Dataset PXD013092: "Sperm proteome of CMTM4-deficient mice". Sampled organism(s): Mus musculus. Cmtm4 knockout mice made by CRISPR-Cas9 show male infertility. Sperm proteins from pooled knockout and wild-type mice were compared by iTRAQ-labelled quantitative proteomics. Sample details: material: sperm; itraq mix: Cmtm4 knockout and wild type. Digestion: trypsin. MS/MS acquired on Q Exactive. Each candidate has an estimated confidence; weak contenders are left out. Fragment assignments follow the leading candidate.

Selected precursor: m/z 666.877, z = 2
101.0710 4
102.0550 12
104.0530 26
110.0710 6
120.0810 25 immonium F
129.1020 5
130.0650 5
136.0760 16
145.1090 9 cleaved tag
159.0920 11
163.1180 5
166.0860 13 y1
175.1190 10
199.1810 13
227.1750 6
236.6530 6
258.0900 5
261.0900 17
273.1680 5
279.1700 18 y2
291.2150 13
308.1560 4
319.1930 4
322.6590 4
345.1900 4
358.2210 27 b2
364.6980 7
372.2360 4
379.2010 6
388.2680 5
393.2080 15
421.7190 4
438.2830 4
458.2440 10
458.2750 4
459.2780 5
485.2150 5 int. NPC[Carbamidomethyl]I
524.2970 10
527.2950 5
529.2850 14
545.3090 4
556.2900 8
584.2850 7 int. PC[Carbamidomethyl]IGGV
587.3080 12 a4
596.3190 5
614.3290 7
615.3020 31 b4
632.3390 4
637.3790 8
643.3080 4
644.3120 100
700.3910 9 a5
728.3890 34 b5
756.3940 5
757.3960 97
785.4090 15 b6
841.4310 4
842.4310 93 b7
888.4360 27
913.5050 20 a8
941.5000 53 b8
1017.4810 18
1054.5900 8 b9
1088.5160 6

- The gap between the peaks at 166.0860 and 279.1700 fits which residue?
  Difference 113.0840, in line with leucine or isoleucine (L/I) (residue mass 113.0841).

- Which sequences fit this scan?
  * [iTRAQ4plex]-VNPC[Carbamidomethyl]IGGVILF (99%)